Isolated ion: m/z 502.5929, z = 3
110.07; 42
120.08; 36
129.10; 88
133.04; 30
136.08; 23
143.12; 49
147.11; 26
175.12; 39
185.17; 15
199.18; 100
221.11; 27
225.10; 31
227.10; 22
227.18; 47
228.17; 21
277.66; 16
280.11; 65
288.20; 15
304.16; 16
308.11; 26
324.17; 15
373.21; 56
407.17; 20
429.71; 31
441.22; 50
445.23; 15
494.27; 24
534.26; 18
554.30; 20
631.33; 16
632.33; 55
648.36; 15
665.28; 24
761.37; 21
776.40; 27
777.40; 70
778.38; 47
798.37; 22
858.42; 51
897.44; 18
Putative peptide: C[+57.0215]FVKLPEGTTPEK (near certain)
Mods: carbamidomethylation on C1 | Formula: C67H108N16O21S | Calculated monoisotopic mass: 1504.7596 Da | Precursor error: -1.8 ppm | Matched intensity: 40% | Backbone bonds with an ion: 7 of 12 | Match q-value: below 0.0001 | From protein: Serotransferrin (Tf, Q921I1) | Position in protein: 655-667 | Observed mass: 1504.757 Da | Residues whose order the peaks leave open: C1-F2, K4-L5, G8-T10, P11-E12
Assignments: 147.11 -> y(1)+, 373.21 -> y(3)+, 632.33 -> y(6)+, 761.37 -> y(7)+, 858.42 -> y(8)+, 429.71 -> y(8)++, 308.11 -> b(2)+, 407.17 -> b(3)+, 648.36 -> b(5)+, 129.10 -> y(1)-H2O+, 631.33 -> b(5)-NH3+, 133.04 -> a(1)+, 280.11 -> a(2)+, 120.08 -> immonium F
Apparently also in the isolation window: GISHVIVDEIHER [z=3] - 175.12 -> y(1)+, 304.16 -> y(2)+, 441.22 -> y(3)+, 494.27 -> b(5)+, 554.30 -> y(4)+, 798.37 -> y(6)+, 897.44 -> y(7)+

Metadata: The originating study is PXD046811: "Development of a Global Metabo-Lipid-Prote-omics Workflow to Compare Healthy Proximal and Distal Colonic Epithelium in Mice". organism=Mus musculus. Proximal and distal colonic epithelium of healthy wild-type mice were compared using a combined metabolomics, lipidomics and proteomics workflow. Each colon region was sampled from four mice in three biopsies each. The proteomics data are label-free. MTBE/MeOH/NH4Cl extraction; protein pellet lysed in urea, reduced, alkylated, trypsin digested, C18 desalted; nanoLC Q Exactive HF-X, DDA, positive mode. Sample conditions: genotype: wild type; health: healthy. Proteolytic enzyme: trypsin. These are HCD spectra acquired on Q Exactive HF-X.